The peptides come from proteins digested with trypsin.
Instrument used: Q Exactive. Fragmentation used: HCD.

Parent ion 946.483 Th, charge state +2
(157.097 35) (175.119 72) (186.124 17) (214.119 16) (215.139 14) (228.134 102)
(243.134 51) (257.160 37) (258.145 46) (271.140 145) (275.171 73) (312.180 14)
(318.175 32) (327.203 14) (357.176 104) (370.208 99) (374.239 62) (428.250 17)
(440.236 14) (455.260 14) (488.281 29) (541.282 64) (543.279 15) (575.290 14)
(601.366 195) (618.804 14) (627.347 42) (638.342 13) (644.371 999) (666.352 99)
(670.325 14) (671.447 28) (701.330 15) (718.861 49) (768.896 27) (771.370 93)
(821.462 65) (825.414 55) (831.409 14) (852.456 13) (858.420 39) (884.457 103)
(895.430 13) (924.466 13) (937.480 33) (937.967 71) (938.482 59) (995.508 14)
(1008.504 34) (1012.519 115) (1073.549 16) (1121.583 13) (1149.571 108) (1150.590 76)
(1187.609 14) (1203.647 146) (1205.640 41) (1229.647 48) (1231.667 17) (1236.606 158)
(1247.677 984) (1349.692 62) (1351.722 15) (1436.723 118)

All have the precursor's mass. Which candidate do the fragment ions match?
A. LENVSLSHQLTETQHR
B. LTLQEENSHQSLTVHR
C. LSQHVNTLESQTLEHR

A
b and y ions matched to peaks: 21 for A, 4 for B and 2 for C.

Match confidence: high, 99%
Assignments: 175.119: y1 | 215.139: a2 | 243.134: b2 | 312.180: y2 | 357.176: b3 | 440.236: y3 | 541.282: y4 | 543.279: b5 | 575.290: y9^2 | 618.804: y10^2 | 638.342: b6-H2O | 666.352: y11-H2O^2 | 670.325: y5 | 718.861: y12^2 | 771.370: y6 | 825.414: y14^2 | 884.457: y7 | 937.480: prec-H2O^2 | 937.967: prec-NH3^2 | 1008.504: b9 | 1012.519: y8 | 1121.583: b10 | 1149.571: y9 | 1236.606: y10 | 1349.692: y11 | 1436.723: y12